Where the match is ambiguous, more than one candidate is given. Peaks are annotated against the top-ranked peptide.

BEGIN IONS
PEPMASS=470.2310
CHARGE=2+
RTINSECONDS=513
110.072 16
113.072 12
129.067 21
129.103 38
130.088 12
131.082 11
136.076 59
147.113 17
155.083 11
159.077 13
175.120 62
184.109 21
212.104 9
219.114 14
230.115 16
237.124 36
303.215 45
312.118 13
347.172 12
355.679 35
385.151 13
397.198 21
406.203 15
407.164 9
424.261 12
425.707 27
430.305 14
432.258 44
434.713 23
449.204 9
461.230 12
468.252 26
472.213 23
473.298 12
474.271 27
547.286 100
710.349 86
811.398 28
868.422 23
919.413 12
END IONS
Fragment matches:
y1 +R: 175.120
y2 +K: 303.215
y3 +E: 432.258
y4 +D: 547.286
y5 +Y: 710.349
y5(2+): 355.679
y6 +T: 811.398
y6(2+): 406.203
y7 +G: 868.422
y7(2+): 434.713
b2 +AG: 129.067
b3 +T: 230.115
y6-H2O(2+): 397.198
y7-H2O(2+): 425.707
b3-H2O: 212.104
prec-H2O(2+): 461.230
int GT-CO: 131.082
int GT: 159.077
Y immonium: 136.076
Sequence: AGTYDEKR
Chance of being right: 99%
PTMs: none
Calculated mass: 938.4458 Da
Error: +1.8 ppm
Bond coverage: 7 of 7
Observed mass: 938.447 Da

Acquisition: Proteins were proteolysed with trypsin. Precursor fragmentation: HCD.